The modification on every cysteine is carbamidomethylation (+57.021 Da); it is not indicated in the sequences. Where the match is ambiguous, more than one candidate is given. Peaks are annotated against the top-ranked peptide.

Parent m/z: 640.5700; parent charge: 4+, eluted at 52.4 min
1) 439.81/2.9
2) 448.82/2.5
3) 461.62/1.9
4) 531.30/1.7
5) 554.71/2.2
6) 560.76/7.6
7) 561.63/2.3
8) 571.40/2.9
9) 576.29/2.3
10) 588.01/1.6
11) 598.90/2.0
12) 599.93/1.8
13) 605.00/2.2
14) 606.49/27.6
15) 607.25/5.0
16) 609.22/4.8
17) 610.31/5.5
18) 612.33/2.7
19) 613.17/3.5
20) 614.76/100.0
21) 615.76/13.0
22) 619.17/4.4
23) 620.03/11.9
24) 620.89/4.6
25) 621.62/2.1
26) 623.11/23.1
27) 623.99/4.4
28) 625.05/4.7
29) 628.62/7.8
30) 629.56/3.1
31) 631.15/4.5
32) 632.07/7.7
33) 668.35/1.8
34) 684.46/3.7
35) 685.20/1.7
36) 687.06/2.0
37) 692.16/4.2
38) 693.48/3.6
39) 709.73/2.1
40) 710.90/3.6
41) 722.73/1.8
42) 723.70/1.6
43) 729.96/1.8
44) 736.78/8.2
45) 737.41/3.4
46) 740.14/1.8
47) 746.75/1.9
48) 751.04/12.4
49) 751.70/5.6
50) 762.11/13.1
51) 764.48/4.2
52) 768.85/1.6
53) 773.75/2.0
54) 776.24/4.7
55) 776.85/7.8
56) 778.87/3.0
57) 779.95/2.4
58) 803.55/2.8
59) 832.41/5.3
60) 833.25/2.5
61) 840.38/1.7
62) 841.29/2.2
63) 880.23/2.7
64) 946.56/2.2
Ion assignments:
| m/z | ion |
|---|---|
| 751.04 | b7 |
| 880.23 | b8 |
| 762.11 | y20-18(3+) |
| 614.76 | y11-17(2+) or y11-18(2+) |
| 623.11 | b6 or y11(2+) |
First choice: ISGHLDQEPSLHYADLDHSVLGR (prob. 90%)
PTMs: none
Bonds covered: 2 of 22
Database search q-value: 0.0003
Precursor neutral mass: 2558.251 Da

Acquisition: The digest was prepared with trypsin. Ions fragmented via CID. Expect fragment mass errors of up to 0.5 m/z.